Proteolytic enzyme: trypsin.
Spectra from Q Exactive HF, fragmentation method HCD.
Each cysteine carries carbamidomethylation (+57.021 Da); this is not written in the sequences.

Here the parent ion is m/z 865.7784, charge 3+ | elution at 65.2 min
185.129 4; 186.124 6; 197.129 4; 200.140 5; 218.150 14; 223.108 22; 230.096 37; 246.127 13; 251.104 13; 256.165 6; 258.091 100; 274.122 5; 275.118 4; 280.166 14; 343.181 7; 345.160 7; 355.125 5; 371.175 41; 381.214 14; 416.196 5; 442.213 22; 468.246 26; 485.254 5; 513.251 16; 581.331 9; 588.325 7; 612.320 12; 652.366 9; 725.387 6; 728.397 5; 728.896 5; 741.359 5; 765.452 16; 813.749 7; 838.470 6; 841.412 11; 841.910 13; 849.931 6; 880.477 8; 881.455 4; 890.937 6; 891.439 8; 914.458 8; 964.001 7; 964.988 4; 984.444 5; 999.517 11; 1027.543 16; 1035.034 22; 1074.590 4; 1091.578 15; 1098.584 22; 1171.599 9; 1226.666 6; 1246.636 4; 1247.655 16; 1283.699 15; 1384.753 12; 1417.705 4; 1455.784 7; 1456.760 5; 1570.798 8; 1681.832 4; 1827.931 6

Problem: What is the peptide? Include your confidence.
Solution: GVPCIAAVEQDATGKAFDLALSYAK
Conf.: near certain
Lower-ranked matches: none

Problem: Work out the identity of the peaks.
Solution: 200.140: y2-18; 218.150: y2; 256.165: internal-IAA; 345.160: internal-CIA; 371.175: internal-PCI; 381.214: y3; 416.196: internal-CIAA; 442.213: internal-PCIA; 468.246: y4; 513.251: internal-PCIAA; 581.331: y5; 612.320: internal-PCIAAV; 652.366: y6; 728.397: y14(2+); 728.896: y14(2+) iso1; 765.452: y7; 813.749: y23(3+); 849.931: y16(2+); 880.477: y8; 914.458: y17(2+); 964.001: y18(2+); 999.517: y19(2+); 1027.543: y9; 1035.034: y20(2+); 1091.578: y21(2+); 1098.584: y10; 1171.599: y22(2+); 1226.666: y11; 1283.699: y12; 1384.753: y13; 1455.784: y14; 1570.798: y15; 1681.832: y16-17; 1827.931: y17